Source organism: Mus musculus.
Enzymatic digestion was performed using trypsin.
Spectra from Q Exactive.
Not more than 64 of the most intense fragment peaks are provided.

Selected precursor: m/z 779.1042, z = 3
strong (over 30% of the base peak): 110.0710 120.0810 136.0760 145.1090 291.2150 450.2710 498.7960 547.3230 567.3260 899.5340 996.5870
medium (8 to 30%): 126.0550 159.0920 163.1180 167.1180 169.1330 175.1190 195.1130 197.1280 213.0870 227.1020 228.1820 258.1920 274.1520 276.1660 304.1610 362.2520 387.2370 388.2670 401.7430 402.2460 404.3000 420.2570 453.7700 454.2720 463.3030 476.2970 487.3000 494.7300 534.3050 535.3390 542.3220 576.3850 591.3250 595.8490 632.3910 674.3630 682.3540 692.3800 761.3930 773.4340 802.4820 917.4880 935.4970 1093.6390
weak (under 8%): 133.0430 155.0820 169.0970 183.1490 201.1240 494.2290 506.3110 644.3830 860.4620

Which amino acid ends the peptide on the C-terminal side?
Lysine (K).

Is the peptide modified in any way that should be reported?
Yes, record an iTRAQ 4-plex tag on the N-terminus and an iTRAQ 4-plex tag on K20.

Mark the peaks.
y1+ = 291.2150; y2+ = 362.2520; y3+ = 463.3030; y4+ = 576.3850; y6+ = 802.4820; y6++ = 401.7430; y7+ = 899.5340; y7++ = 450.2710; y8+ = 996.5870; y8++ = 498.7960; y9+ = 1093.6390; y9++ = 547.3230; y10++ = 595.8490; b1+ = 274.1520; b2+ = 387.2370; b3+ = 534.3050; b4+ = 591.3250; b5+ = 692.3800; b8+ = 935.4970; b5-H2O+ = 674.3630; b7-H2O+ = 860.4620; b8-H2O+ = 917.4880; a3+ = 506.3110; precursor-NH3+++ = 773.4340; int(PP-CO) = 167.1180; int(PP) = 195.1130; int(TV) = 201.1240; int(PE) = 227.1020; Imm-F = 120.0810; tag ion = 145.1090

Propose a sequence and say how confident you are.
- [+144.1021]-ELFGTVSGIPPPPPPELTAK[+144.1021]: strong

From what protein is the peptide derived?
Beta-galactosidase-1-like protein 2 (Glb1l2, Q3UPY5), residues 363 to 382.

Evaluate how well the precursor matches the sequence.
Referenced to the computed m/z of 779.1099, the error is -7.3 ppm.